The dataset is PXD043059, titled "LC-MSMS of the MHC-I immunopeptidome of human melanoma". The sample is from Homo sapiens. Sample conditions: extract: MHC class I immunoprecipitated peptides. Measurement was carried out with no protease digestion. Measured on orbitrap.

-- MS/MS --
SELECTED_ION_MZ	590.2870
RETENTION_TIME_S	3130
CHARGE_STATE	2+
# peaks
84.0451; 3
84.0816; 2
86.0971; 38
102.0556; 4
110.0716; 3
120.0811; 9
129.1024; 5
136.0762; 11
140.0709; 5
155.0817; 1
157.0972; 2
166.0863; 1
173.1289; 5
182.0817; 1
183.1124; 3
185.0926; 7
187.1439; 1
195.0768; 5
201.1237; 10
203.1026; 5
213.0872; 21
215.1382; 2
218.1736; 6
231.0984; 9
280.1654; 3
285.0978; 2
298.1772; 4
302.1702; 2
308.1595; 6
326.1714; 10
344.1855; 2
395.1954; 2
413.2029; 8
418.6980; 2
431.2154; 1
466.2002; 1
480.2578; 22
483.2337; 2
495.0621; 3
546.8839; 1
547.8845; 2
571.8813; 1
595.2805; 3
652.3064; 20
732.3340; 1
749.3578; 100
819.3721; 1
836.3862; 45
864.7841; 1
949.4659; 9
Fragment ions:
mz,ion
166.0863,y1 +F
480.2578,y4 +GRT
595.2805,y5 +D
652.3064,y6 +G
749.3578,y7 +P
836.3862,y8 +S
418.6980,y8 2+
949.4659,y9 +I
231.0984,b2 +ET
344.1855,b3 +I
431.2154,b4 +S
732.3340,y7-NH3
819.3721,y8-NH3
213.0872,b2-H2O
326.1714,b3-H2O
413.2029,b4-H2O
102.0556,a1
203.1026,a2
155.0817,int(PG)
157.0972,int(SP-CO)
173.1289,int(IS-CO)
183.1124,int(IS-H2O)
185.0926,int(SP)
187.1439,int(TI-CO)
201.1237,int(IS)
215.1382,int(TI)
280.1654,int(ISP-H2O)
298.1772,int(ISP)
302.1702,int(TIS)
483.2337,int(PGDGR)
84.0451,imm. E-H2O
86.0971,imm. L/I
120.0811,imm. F
What it could be:
1) ETISPGDGRTF (0.99)
Formula: C50H78N14O19
Error: +2.3 ppm
Intensity explained: 86%
Bonds covered: 7 of 10
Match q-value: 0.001
Precursor neutral mass: 1178.559 Da